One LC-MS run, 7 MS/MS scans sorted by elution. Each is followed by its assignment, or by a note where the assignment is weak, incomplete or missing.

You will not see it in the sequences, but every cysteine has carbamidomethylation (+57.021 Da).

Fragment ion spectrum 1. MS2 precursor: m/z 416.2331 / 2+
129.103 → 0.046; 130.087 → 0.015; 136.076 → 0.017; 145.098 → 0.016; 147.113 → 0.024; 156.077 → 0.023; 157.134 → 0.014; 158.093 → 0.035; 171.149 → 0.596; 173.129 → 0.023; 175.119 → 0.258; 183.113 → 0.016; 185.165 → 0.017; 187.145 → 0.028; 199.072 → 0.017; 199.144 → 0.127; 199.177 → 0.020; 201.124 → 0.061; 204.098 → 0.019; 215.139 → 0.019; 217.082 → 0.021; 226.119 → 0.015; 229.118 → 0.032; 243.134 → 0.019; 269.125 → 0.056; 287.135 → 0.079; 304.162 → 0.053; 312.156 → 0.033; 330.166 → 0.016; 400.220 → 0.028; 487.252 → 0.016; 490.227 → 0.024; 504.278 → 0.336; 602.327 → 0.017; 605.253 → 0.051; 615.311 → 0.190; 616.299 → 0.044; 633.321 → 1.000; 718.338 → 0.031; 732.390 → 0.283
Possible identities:
1. VVESIER (very likely)
Modified residues: none
Matched intensity: 88%
Cleavages seen: 5 of 6
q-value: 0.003
Annotated peaks: 158.093: y1-NH3 | 171.149: a2 | 173.129: int(SI-CO) | 175.119: y1 | 183.113: int(SI-H2O) | 199.072: int(ES-H2O) | 199.144: b2 | 201.124: int(SI) | 215.139: int(IE-CO) | 217.082: int(ES) | 229.118: int(VE) | 243.134: int(IE) | 287.135: y2-NH3 | 304.162: y2 | 312.156: int(ESI-H2O) | 330.166: int(ESI) | 400.220: y3-NH3 | 487.252: y4-NH3 | 504.278: y4 | 615.311: y5-H2O | 616.299: y5-NH3 | 633.321: y5 | 732.390: y6

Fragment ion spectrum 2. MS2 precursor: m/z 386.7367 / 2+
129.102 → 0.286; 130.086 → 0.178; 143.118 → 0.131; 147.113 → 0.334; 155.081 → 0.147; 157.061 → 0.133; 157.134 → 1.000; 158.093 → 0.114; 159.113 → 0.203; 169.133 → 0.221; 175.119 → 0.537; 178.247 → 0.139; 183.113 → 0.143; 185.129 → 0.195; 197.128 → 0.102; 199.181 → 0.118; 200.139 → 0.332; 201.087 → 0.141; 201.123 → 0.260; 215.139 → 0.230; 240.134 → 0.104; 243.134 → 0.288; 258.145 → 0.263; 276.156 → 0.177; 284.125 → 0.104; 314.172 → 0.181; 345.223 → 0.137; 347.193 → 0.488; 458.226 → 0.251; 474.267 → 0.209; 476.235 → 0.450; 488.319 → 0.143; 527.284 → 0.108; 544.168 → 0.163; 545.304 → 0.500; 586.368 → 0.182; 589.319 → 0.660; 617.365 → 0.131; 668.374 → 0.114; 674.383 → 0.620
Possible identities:
1. KAVEGLR (likely)
Annotated peaks: 158.093: y1-NH3 | 175.119: y1 | 183.113: b2-NH3 | 200.139: b2 | 314.172: y6-NH3 2+ | 345.223: y3 | 474.267: y4

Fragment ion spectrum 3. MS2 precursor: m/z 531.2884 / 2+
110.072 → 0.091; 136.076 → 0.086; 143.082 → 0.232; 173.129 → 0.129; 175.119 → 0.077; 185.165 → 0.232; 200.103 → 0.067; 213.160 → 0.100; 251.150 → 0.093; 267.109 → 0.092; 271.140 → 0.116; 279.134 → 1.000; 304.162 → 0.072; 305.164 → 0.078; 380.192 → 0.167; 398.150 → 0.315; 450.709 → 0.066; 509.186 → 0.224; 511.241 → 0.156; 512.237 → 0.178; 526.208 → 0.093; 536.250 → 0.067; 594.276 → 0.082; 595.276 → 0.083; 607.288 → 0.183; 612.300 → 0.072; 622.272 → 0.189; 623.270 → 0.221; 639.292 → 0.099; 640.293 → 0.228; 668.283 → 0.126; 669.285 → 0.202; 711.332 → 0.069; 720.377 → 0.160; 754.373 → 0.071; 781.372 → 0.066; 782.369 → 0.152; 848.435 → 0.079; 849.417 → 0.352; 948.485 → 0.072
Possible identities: none found

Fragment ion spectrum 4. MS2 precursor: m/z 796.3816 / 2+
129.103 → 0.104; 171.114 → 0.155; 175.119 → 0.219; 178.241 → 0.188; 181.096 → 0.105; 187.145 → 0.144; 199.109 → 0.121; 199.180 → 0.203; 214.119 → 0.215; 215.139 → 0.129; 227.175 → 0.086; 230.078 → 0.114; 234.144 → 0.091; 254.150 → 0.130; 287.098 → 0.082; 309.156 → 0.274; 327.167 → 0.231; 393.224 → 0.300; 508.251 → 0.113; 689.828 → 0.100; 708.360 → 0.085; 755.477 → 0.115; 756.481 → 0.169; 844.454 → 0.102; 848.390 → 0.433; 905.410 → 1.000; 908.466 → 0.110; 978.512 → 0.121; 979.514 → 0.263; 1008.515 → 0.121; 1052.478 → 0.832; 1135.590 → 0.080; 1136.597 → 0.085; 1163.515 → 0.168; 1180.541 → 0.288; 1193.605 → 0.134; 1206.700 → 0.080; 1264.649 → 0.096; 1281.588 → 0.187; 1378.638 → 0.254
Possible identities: unknown

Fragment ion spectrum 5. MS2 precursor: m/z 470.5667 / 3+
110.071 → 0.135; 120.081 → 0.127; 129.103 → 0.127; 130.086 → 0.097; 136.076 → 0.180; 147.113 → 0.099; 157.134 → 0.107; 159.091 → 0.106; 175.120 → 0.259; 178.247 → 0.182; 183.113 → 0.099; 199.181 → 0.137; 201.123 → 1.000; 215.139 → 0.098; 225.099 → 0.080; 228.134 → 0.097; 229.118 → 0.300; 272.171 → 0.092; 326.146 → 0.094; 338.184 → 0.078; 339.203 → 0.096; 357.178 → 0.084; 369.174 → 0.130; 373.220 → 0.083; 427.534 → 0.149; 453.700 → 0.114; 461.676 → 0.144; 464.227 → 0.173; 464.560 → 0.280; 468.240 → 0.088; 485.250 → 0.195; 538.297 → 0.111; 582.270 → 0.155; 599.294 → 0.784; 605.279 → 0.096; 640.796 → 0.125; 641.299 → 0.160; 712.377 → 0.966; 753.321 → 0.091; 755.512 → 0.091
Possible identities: no reliable match

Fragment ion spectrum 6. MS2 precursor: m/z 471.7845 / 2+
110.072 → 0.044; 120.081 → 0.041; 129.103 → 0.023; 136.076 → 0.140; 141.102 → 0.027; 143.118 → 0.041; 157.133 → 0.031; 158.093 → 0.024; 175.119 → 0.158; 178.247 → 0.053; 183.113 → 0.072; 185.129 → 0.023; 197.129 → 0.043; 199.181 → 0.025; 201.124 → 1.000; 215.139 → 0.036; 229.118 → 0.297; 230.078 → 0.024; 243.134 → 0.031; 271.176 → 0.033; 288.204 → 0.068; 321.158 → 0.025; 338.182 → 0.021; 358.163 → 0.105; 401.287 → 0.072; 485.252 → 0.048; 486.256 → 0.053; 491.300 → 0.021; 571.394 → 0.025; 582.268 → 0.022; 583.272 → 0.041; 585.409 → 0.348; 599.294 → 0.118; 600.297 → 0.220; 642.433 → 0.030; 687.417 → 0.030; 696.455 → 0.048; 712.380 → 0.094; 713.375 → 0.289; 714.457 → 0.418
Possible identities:
1. DLEIAILR (likely)
Annotated peaks: 157.133: int(IA-CO) | 158.093: y1-NH3 | 175.119: y1 | 185.129: int(IA) | 201.124: a2 | 215.139: int(LE-CO) | 229.118: b2 | 243.134: int(LE) | 271.176: y2-NH3 | 288.204: y2 | 358.163: b3 | 401.287: y3 | 585.409: y5 | 714.457: y6

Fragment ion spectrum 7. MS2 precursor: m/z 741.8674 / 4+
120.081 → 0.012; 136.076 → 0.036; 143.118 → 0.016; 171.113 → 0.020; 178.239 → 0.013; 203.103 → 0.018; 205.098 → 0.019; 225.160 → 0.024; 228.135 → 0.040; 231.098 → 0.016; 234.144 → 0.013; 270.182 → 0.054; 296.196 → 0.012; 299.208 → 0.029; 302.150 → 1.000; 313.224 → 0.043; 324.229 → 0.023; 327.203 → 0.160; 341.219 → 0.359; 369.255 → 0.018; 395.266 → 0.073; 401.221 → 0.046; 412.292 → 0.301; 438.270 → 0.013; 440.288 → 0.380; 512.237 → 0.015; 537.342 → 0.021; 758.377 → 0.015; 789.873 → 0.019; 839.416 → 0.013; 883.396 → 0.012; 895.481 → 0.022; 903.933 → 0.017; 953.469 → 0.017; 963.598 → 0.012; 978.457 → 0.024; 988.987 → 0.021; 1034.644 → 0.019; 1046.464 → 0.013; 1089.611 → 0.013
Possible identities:
1. EMSVVAEAGIAVEVGGVHAMHDATEGGLAR with an M+1 precursor (toss-up)
Annotated peaks: 789.873: y16 2+ | 839.416: y17 2+ | 903.933: y18 2+ | 953.469: y19 2+ | 988.987: y20 2+
Likely interfering peptide: IIGDHTDMYAQGYFVYDSK (3+, m/z 741.67): 234.144: y2 | 512.237: y4 | 758.377: y6 | 883.396: b8 | 978.457: y8 | 1046.464: b9

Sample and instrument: Taxonomy: Moorella thermoacetica ATCC 39073. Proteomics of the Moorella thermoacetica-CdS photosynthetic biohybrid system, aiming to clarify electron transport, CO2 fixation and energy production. Sample details: strain: ATCC 39073. Enzymatic digestion was performed using trypsin. For these measurements the instrument was Orbitrap Fusion Lumos and fragmentation was done by HCD.